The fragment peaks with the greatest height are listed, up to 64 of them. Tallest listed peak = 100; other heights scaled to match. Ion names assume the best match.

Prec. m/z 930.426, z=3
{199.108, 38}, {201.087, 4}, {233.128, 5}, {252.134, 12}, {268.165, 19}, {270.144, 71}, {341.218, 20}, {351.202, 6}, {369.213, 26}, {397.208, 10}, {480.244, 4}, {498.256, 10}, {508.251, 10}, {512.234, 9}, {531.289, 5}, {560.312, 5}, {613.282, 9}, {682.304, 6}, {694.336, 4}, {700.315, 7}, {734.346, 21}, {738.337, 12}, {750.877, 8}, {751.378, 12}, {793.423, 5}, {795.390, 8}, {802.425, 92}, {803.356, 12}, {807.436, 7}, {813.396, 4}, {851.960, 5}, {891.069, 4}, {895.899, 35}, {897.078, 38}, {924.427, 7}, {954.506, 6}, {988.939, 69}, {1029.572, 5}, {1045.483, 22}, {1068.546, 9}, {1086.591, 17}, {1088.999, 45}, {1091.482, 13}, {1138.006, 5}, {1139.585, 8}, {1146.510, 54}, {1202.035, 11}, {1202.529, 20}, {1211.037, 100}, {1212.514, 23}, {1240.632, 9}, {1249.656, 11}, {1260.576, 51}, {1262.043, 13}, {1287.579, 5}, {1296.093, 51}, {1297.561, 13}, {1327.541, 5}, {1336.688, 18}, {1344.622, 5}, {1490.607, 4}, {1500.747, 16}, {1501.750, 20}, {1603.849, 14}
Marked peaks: 508.25 = y4 | 734.35 = y6 | 1091.48 = y9 | 738.34 = y12++ | 895.90 = y14++ | 988.94 = y15++ | 1045.48 = y16++ | 1089.00 = y17++ | 1146.51 = y18++ | 1211.04 = y19++ | 1260.58 = y20++ | 1296.09 = y21++ | 1344.62 = y22++ | 199.11 = b2 | 270.14 = b3 | 369.21 = b4 | 498.26 = b5 | 613.28 = b6 | 700.32 = b7 | 813.40 = b8 | 1138.01 = y18-NH3++ | 1202.04 = y19-H2O++ | 1202.53 = y19-NH3++ | 1287.58 = y21-NH3++ | 252.13 = b3-H2O | 351.20 = b4-H2O | 480.24 = b5-H2O | 682.30 = b7-H2O | 795.39 = b8-H2O | 341.22 = a4 | 924.43 = precursor-H2O+++ | 201.09 = EA internal | 268.17 = PAV internal | 397.21 = PAVE internal | 512.23 = PAVED internal
Sequence: TPAVEDSIWWENNRPMEPEAFDR - 0.99
Modified residues: none
Calculated monoisotopic mass: 2788.2551 Da
Explained intensity: 67%
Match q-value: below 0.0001
Protein: Phosphoenolpyruvate carboxykinase (ATP) (pckA, A1B5Z2)
Neutral mass: 2788.256 Da
Residues the ladder does not order: W10-E11, N12-R14, P15-E17, P18-E19, A20-R23
Probably mixed in: ASVPGLSYGGGIEIGGLGTR/2 at m/z 931.00, with 560.31 = y6 | 1029.57 = y11 | 1086.59 = y12 | 1249.66 = y13 | 1336.69 = y14 | 1603.85 = y17

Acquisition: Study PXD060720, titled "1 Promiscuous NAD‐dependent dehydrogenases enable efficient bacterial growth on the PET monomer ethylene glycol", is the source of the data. This one is from Paracoccus denitrificans SD1. The protease used was trypsin. Note that the data were acquired on Orbitrap Exploris 480 with HCD fragmentation.